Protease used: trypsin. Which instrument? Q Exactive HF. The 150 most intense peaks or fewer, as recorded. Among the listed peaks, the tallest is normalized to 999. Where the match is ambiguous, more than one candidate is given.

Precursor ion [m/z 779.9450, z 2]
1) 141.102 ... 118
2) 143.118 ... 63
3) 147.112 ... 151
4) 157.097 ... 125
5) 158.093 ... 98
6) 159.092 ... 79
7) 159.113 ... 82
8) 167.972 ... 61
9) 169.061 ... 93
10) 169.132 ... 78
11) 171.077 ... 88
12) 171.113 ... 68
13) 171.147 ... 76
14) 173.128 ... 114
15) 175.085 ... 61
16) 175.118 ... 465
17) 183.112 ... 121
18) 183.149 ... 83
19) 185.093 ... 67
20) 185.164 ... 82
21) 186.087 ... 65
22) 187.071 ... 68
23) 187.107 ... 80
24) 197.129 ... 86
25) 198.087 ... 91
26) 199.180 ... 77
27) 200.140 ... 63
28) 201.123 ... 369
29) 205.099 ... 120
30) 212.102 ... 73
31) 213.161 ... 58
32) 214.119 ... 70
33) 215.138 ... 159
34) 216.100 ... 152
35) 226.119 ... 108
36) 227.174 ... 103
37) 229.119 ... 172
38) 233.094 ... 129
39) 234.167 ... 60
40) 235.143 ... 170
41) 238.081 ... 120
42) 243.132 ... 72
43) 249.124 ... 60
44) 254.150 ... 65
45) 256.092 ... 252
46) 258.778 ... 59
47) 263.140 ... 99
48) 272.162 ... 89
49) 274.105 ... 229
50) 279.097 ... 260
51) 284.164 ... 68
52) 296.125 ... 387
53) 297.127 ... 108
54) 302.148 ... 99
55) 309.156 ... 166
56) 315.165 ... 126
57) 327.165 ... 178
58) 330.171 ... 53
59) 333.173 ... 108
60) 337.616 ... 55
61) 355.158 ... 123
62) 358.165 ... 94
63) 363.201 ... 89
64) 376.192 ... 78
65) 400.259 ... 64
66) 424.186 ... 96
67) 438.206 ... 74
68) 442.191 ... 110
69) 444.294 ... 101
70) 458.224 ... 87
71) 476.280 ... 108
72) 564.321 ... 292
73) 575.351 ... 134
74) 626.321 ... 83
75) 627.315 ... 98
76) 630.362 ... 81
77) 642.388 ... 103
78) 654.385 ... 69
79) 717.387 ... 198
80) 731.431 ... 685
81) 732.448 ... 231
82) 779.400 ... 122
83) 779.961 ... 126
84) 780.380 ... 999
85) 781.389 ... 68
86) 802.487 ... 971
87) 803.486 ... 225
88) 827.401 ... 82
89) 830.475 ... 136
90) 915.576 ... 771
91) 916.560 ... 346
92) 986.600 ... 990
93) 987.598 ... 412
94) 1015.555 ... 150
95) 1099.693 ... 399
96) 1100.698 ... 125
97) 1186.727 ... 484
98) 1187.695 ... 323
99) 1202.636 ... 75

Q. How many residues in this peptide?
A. 16 residues.

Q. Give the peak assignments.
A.
- y1 +R, 175.118
- y3 +TS, 363.201
- y4 +L, 476.280
- y5 +V, 575.351
- y7 +GV, 731.431
- y8 +A, 802.487
- y9 +I, 915.576
- y10 +A, 986.600
- y11 +L, 1099.693
- y12 +S, 1186.727
- b2 +EG, 187.071
- b3 +S, 274.105
- y1-NH3, 158.093
- b2-H2O, 169.061
- b3-H2O, 256.092
- b4-H2O, 355.158
- b5-H2O, 442.191
- b7-H2O, 626.321
- internal GV, 157.097
- internal SV-CO, 159.113
- internal SL-CO, 173.128
- internal SL-H2O, 183.112
- internal VL-CO, 185.164
- internal SV, 187.107
- internal LT-H2O, 197.129
- internal SL, 201.123
- internal VL, 213.161
- internal LT, 215.138
- internal SLA-H2O, 254.150
- internal SLA, 272.162
- y8 iso1, 803.486
- y10 iso1, 987.598
- y11 iso1, 1100.698

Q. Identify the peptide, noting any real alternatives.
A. EGSVSLAIAGVVLTSR [very high, 99%]